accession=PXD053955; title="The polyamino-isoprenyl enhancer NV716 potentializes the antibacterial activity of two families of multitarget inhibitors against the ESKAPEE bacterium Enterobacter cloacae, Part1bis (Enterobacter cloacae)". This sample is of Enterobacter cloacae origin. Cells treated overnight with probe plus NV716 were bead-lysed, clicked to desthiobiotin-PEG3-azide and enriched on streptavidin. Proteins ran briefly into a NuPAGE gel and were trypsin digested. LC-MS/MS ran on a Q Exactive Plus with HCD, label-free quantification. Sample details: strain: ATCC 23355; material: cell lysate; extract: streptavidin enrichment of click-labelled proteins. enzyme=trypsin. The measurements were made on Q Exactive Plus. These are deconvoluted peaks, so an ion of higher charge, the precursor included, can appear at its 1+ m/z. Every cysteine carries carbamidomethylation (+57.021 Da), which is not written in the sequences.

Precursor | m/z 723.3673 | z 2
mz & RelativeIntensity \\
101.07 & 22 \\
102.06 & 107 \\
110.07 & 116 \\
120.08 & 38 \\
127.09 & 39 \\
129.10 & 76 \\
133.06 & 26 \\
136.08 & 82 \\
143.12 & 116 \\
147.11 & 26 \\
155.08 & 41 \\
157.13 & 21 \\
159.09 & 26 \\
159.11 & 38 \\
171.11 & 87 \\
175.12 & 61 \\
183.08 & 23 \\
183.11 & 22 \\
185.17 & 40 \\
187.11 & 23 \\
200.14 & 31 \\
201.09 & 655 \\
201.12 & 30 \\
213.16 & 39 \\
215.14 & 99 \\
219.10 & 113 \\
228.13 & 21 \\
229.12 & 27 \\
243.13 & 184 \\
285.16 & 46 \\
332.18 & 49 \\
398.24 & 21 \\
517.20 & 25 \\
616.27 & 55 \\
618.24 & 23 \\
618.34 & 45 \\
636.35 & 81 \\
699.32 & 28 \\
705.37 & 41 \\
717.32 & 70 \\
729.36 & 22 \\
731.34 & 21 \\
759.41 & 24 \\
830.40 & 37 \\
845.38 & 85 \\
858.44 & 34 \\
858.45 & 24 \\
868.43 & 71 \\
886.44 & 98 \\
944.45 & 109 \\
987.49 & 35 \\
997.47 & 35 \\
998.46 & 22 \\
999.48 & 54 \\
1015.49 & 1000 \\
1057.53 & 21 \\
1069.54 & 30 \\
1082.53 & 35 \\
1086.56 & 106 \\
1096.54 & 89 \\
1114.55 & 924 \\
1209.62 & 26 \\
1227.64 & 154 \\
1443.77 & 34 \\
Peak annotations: y2+ +EA at 219.10; y3+ +I at 332.18; b2+ +AV at 171.11; b3+ +N at 285.16; b4+ +I at 398.24; b6+ +TH at 636.35; b8+ +SY at 886.44; b9+ +E at 1015.49; b10+ +V at 1114.55; b11+ +I at 1227.64; y2-H2O+ at 201.09; b6-H2O+ at 618.34; b7-H2O+ at 705.37; b8-H2O+ at 868.43; b9-H2O+ at 997.47; b9-NH3+ at 998.46; b10-H2O+ at 1096.54; b11-H2O+ at 1209.62; a2+ at 143.12; a8+ at 858.45; a9+ at 987.49; a10+ at 1086.56; VI-CO internal at 185.17; NI-CO internal at 200.14; EV-CO internal at 201.12; VI internal at 213.16; IT internal at 215.14; NI internal at 228.13; EV internal at 229.12; IE internal at 243.13; HSYE internal at 517.20; Imm-E at 102.06; Imm-H at 110.07; Imm-Y at 136.08
Peptide: AVNITHSYEVIEA, 0.99
Molecular formula: C64H100N16O22
Theoretical neutral mass: 1444.7198 Da
Bond coverage: 8 of 12
Observed mass: 1444.720 Da
Residues whose order the peaks leave open: A1-V2, T5-H6, S7-Y8, E12-A13